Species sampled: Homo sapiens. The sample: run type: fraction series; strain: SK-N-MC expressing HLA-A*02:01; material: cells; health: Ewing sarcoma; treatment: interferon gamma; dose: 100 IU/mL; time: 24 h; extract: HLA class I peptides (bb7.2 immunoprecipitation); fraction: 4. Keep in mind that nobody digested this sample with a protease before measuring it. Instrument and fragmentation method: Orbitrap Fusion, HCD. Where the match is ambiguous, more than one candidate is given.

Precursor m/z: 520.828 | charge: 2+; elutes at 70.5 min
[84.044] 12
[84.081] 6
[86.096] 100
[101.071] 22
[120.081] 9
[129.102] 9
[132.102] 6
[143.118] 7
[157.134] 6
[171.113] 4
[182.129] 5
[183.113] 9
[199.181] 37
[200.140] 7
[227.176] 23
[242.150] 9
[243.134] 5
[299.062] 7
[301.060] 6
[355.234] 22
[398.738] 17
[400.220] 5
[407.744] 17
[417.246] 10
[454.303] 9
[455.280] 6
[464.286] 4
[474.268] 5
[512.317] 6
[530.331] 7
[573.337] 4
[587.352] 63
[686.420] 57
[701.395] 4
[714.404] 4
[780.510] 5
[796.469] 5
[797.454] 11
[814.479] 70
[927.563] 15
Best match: ILQVGLREL - 99%
Calculated monoisotopic mass: 1039.6390 Da
Share of listed intensity explained: 87%
Protein match: Polyadenylate-binding protein-interacting protein 1 (PAIP1, Q9H074)
Matched peaks: immonium E-H2O (84.04); immonium L/I (86.10); immonium Q (101.07); y1 (132.10); int GL-CO (143.12); int GL (171.11); a2 (199.18); b2 (227.18); int LQ (242.15); y2-H2O (243.13); b3 (355.23); y7-H2O 2+ (398.74); y3-NH3 (400.22); y7 2+ (407.74); y3 (417.25); b4 (454.30); b8 2+ (455.28); y8 2+ (464.29); precursor-NH3 2+ (512.32); y4 (530.33); y5 (587.35); y6 (686.42); b7 (780.51); y7-H2O (796.47); y7-NH3 (797.45); y7 (814.48); y8 (927.56)